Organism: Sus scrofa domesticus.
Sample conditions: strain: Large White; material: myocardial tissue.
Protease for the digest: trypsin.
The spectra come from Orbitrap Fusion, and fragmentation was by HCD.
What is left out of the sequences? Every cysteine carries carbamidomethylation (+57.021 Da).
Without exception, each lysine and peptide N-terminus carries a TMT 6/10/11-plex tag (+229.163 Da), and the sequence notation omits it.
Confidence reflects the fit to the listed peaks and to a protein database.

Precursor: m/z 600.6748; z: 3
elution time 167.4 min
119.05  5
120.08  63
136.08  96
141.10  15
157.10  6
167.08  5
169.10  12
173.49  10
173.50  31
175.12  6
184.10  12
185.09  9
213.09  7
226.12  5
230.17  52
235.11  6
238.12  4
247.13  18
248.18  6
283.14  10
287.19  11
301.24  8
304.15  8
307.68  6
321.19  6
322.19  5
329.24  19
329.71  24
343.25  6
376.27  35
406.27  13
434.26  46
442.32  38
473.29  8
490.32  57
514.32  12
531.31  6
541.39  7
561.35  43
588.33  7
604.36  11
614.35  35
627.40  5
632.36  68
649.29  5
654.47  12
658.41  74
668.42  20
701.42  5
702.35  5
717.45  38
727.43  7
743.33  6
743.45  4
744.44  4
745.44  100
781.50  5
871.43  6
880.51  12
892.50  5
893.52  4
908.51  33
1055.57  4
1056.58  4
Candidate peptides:
  GFPTIYFSPANK [0.99]
Mods: only the fixed ones | Precursor mass error: +0.1 ppm | Intensity explained: 75% | Bonds covered: 11 of 11 | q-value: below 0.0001 | Residues whose order the peaks leave open: none
Ion assignments: 120.08 -> imm(F), 136.08 -> imm(Y), 141.10 -> PA-CO internal, 157.10 -> SP-CO internal, 167.08 -> SP-H2O internal, 169.10 -> PA internal, 185.09 -> SP internal, 230.17 -> intact tag, 235.11 -> FS internal, 283.14 -> PAN internal, 287.19 -> b1, 321.19 -> y4-NH3^2+, 329.71 -> y4^2+, 376.27 -> y1, 406.27 -> a2, 434.26 -> b2, 473.29 -> y2-NH3, 490.32 -> y2, 531.31 -> b3, 561.35 -> y3, 604.36 -> a4, 614.35 -> b4-H2O, 632.36 -> b4, 658.41 -> y4, 717.45 -> a5, 727.43 -> b5-H2O, 745.44 -> b5, 880.51 -> a6, 892.50 -> y6, 908.51 -> b6, 1055.57 -> b7, 1056.58 -> b7 M+1